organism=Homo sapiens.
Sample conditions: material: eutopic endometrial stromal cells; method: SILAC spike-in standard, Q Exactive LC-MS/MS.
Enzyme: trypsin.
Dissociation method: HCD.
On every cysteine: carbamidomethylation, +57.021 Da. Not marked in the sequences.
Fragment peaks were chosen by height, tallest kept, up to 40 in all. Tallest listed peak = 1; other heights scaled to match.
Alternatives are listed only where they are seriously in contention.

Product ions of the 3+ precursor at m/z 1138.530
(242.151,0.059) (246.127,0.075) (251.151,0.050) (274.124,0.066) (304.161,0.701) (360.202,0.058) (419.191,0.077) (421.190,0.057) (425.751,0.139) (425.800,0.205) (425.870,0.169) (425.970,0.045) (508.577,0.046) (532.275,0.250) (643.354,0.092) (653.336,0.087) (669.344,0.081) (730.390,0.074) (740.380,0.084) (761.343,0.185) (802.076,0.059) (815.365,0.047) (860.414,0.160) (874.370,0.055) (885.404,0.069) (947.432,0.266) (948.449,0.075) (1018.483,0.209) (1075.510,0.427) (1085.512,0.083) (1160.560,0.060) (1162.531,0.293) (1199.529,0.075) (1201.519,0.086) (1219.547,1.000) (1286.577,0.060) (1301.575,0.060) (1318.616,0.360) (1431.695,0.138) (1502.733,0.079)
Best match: SPLHYAAANCNYQCLFALVGSGASVNDLDER picked at isotope +1 (good)
Modified residues: only the fixed ones | Elemental formula: C146H222N42O49S2 | Theoretical neutral mass: 3411.5612 Da | Matched intensity: 75% | Neutral mass: 3412.568 Da (M+1 peak)
Annotated peaks: 304.161 -> y2, 419.191 -> y3, 532.275 -> y4, 761.343 -> y6, 860.414 -> y7, 947.432 -> y8, 1018.483 -> y9, 1075.510 -> y10, 1162.531 -> y11, 1219.547 -> y12, 1318.616 -> y13, 1431.695 -> y14, 1502.733 -> y15, 1301.575 -> y23^2+, 669.344 -> b6, 740.380 -> b7, 1199.529 -> b11, 246.127 -> int CL-CO, 251.151 -> int LH, 274.124 -> int CL, 421.190 -> int CLF